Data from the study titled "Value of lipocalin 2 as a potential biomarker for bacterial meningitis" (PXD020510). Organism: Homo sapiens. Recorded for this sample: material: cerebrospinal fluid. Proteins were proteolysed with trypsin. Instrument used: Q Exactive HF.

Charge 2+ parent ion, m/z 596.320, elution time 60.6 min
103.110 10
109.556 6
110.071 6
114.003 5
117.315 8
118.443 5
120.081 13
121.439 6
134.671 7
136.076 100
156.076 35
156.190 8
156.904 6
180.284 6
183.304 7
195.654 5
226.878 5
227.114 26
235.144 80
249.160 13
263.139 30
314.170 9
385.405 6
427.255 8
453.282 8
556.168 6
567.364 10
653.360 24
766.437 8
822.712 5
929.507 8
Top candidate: YVYIAELLAH
Reliability: very strong
Not ruled out: none close
Modifications: none
Elemental formula: C58H86N12O15
Explained intensity: 71%
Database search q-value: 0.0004
Protein match: Serum paraoxonase/arylesterase 1 (PON1, P27169)
Position in protein: 234-243
Organism: Homo sapiens
Neutral mass: 1190.625 Da
Cleavage: one end was not made by the enzyme
Residues whose order the peaks leave open: Y1-V2, A5-E6
Peak assignments: [(110.071, "imm H"), (136.076, "imm Y"), (156.076, "y1+"), (227.114, "y2+"), (235.144, "a2+"), (263.139, "b2+"), (314.170, "IAE internal"), (427.255, "IAEL internal"), (453.282, "y4+"), (653.360, "y6+"), (766.437, "y7+"), (929.507, "y8+")]